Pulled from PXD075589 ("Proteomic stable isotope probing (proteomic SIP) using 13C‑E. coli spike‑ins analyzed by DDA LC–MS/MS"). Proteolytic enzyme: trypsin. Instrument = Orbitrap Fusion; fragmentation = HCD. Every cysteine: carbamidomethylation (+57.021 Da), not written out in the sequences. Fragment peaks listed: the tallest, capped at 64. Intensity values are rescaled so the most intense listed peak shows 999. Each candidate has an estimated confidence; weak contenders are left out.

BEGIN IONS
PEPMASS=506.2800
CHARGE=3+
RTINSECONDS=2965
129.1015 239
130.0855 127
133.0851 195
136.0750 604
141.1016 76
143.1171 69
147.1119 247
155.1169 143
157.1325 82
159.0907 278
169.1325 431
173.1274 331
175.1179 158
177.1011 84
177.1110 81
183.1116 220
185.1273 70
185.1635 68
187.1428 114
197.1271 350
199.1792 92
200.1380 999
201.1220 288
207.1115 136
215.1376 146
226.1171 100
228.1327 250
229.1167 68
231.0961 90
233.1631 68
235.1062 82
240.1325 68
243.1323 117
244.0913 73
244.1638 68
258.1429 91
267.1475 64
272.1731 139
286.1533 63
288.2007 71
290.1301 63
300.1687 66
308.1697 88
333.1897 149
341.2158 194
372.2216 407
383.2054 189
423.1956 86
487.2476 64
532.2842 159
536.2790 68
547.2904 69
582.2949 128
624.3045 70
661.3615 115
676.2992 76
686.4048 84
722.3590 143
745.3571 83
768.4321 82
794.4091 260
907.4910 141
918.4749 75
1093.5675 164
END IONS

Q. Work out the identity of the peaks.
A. y1 (147.1119), y3 (372.2216), y4 (487.2476), y5 (624.3045), y7 (794.4091), y8 (907.4910), y9 (1093.5675), y9^2 (547.2904), b2 (228.1327), y1-18 (129.1015), y1-17 (130.0855), y2-17 (258.1429), a2 (200.1380), internal GLH (308.1697), internal PVW (383.2054), internal GLHD (423.1956), imm(W) (159.0907)

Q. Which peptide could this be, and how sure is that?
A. NLPVWIGLHDPQK
Confidence: 99%